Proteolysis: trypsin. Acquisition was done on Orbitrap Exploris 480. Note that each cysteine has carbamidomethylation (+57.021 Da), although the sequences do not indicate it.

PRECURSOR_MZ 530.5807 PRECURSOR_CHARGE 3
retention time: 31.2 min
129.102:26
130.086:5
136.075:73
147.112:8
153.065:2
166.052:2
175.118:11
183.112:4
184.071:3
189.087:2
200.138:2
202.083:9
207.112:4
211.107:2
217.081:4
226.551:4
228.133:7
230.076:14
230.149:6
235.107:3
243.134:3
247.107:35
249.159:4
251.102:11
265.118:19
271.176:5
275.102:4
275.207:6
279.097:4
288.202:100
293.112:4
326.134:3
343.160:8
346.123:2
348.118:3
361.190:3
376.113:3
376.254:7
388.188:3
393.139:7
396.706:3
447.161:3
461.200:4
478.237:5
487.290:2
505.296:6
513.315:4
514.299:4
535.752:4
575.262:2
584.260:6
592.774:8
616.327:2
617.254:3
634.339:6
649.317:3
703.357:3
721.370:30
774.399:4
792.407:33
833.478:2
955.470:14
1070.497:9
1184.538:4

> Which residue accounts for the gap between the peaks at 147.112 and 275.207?
That is a gap of 128.095, so it matches lysine (K) (residue mass 128.095).

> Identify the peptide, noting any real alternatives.
1. EYLNDYASEETKK, 99%

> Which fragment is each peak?
129.102 y_1-H2O, 130.086 y_1-NH3, 136.075 immonium Y, 147.112 y_1, 189.087 SE-CO internal, 200.138 LN-CO internal, 202.083 ND-CO internal, 207.112 YA-CO internal, 217.081 SE internal, 228.133 LN internal, 230.076 ND internal, 230.149 TK internal, 235.107 YA internal, 251.102 DY-CO internal, 265.118 a_2, 275.102 b_2-H2O, 275.207 y_2, 279.097 DY internal, 293.112 b_2, 343.160 LND internal, 346.123 SEE internal, 361.190 y_6²⁺, 376.254 y_3, 388.188 b_3-H2O, 393.139 NDY internal, 396.706 y_7²⁺, 478.237 y_8²⁺, 487.290 y_4-H2O, 505.296 y_4, 535.752 y_9²⁺, 584.260 y_10-NH3²⁺, 592.774 y_10²⁺, 616.327 y_5-H2O, 617.254 b_5-H2O, 634.339 y_5, 649.317 y_11²⁺, 703.357 y_6-H2O, 721.370 y_6, 774.399 y_7-H2O, 792.407 y_7, 955.470 y_8, 1070.497 y_9, 1184.538 y_10

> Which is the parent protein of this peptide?
Iron-only hydrogenase maturation protein HydG (Ferpe_0289, H9UA87), residues 422 to 434.

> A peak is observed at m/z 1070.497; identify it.
It is y_9 at m/z 1070.497: the last 9 residues (DYASEETKK), charge 1+.

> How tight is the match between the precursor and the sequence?
The error is -3.4 ppm relative to the theoretical m/z of 530.5825.